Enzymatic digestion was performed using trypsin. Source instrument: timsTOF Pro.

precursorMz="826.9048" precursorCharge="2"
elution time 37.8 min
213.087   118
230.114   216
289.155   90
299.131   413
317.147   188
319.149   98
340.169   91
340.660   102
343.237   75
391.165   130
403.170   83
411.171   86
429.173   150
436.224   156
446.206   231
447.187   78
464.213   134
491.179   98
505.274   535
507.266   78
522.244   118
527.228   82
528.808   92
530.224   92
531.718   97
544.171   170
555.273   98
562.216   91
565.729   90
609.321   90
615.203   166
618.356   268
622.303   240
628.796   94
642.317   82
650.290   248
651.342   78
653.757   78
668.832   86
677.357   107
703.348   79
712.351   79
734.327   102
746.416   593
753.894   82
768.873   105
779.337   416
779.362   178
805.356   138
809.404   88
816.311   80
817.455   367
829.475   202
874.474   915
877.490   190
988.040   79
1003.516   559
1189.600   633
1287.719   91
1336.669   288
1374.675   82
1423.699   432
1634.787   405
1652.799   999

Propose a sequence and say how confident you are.
TQSFWEGAQLSSVGR, probability 99%

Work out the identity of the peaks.
213.087 is b2-NH3 | 230.114 is b2 | 289.155 is a3 | 299.131 is b3-H2O | 317.147 is b3 | 446.206 is b4-H2O | 447.187 is b4-NH3 | 464.213 is b4 | 505.274 is y5 | 618.356 is y6 | 622.303 is a5 | 650.290 is b5 | 668.832 is y12²⁺ | 703.348 is y13-H2O²⁺ | 712.351 is y13²⁺ | 746.416 is y7 | 779.337 is b6 | 817.455 is y8 | 874.474 is y9 | 1003.516 is y10 | 1189.600 is y11 | 1336.669 is y12 | 1423.699 is y13 | 1652.799 is prec

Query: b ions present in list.
b2, b3, b4, b5 and b6.

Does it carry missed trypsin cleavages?
Zero missed sites.

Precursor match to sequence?
theoretical_mz=826.9050; error=-0.2 ppm.